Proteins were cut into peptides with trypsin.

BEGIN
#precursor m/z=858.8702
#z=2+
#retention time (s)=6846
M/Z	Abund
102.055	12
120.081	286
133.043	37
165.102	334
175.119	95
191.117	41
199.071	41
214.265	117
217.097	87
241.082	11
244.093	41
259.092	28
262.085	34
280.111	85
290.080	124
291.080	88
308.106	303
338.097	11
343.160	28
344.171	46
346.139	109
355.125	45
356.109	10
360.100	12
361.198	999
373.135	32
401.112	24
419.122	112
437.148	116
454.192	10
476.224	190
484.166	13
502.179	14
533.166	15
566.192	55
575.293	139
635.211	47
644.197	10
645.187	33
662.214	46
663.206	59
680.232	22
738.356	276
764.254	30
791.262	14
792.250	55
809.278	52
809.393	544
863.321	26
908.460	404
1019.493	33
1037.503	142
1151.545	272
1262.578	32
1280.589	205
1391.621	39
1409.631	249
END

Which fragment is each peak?
m/z 175.119: y1 +R
m/z 361.198: y2 +W
m/z 476.224: y3 +D
m/z 575.293: y4 +V
m/z 738.356: y5 +Y
m/z 809.393: y6 +A
m/z 908.460: y7 +V
m/z 1037.503: y8 +E
m/z 1151.545: y9 +N
m/z 1280.589: y10 +E
m/z 1409.631: y11 +E
m/z 308.106: b2 +FC(cam)
m/z 437.148: b3 +E
m/z 566.192: b4 +E
m/z 680.232: b5 +N
m/z 809.278: b6 +E
m/z 344.171: y2-NH3
m/z 1019.493: y8-H2O
m/z 1262.578: y10-H2O
m/z 1391.621: y11-H2O
m/z 663.206: b5-NH3
m/z 791.262: b6-H2O
m/z 792.250: b6-NH3
m/z 280.111: a2
m/z 241.082: int EE-H2O
m/z 244.093: int EN
m/z 259.092: int EE
m/z 262.085: int C(cam)E-CO
m/z 290.080: int C(cam)E
m/z 343.160: int NEV
m/z 355.125: int EEN-H2O
m/z 373.135: int EEN
m/z 401.112: int C(cam)EE-H2O
m/z 419.122: int C(cam)EE
m/z 502.179: int EENE
m/z 533.166: int C(cam)EEN
m/z 102.055: immonium E
m/z 120.081: immonium F
m/z 133.043: immonium C(cam)

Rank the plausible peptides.
FC(cam)EENEVAYVDWR
Reliability: confident